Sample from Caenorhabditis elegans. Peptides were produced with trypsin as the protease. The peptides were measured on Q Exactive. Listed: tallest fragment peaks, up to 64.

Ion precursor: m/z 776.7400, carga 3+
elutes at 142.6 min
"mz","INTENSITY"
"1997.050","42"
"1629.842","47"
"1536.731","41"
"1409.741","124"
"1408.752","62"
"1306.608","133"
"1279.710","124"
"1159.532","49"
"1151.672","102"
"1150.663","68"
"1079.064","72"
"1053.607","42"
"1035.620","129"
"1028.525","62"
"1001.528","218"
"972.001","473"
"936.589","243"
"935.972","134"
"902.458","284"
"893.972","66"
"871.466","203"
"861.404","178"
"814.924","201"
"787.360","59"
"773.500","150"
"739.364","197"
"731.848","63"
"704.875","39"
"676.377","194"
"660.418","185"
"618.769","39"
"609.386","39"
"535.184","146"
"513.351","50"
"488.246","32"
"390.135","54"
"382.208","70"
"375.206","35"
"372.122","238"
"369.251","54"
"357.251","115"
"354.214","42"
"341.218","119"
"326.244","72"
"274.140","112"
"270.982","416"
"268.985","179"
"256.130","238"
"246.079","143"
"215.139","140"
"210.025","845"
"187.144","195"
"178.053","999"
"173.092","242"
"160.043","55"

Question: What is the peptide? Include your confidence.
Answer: TATIAELGYEEDVYIFRPLK
Posterior probability: 99%

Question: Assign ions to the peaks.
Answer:
- 357.25: y3+ +PLK
- 513.35: y4+ +R
- 660.42: y5+ +F
- 773.50: y6+ +I
- 1035.62: y8+ +VY
- 1150.66: y9+ +D
- 1279.71: y10+ +E
- 1408.75: y11+ +E
- 704.88: y11++
- 814.92: y13++ +GY
- 871.47: y14++ +L
- 935.97: y15++ +E
- 173.09: b2+ +TA
- 274.14: b3+ +T
- 256.13: b3-H2O+
- 902.46: b9-H2O+

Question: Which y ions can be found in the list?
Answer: y3, y4, y5, y6, y8, y9, y10, y11, y13, y14 and y15.